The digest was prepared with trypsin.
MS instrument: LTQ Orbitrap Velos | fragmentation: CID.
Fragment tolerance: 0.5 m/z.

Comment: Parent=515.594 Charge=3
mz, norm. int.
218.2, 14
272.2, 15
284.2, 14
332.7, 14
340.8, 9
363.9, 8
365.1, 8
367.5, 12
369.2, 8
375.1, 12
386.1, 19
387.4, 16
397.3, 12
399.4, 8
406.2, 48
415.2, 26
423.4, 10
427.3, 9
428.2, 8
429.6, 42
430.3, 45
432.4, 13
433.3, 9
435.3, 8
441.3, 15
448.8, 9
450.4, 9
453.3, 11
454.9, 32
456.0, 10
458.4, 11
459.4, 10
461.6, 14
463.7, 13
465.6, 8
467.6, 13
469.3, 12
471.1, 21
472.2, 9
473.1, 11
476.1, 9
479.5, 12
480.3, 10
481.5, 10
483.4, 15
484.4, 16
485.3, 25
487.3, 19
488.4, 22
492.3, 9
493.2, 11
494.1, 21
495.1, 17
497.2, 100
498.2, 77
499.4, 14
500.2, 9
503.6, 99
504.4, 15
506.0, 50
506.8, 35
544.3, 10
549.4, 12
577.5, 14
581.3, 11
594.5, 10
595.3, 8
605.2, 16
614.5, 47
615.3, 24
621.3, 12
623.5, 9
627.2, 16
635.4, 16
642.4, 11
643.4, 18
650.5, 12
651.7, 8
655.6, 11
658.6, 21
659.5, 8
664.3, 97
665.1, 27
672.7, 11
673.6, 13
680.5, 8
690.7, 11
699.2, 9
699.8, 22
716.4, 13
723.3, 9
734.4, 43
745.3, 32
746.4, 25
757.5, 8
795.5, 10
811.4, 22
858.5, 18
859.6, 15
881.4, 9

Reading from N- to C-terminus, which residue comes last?
K, lysine.

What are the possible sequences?
QLSFEEFSM[+15.9949]LVAK, almost certain

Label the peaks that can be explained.
- 664.3: b11^2+ or y6
- 406.2: y7^2+
- 430.3: y4
- 734.4: b6
- 811.4: y7
- 605.2: b5
- 441.3: b7^2+
- 332.7: y6^2+
- 577.5: y5
- 218.2: y2
- 881.4: b7

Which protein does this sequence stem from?
Protein S100-A9 (A0A8D1FV20), residues 151 to 163; number of other genes with the same peptide: 2.

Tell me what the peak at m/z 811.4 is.
m/z: 811.4 | Ion: y7 | Description: the last 7 residues (FSMLVAK), charge 1+

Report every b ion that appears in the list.
b5, b6 and b7.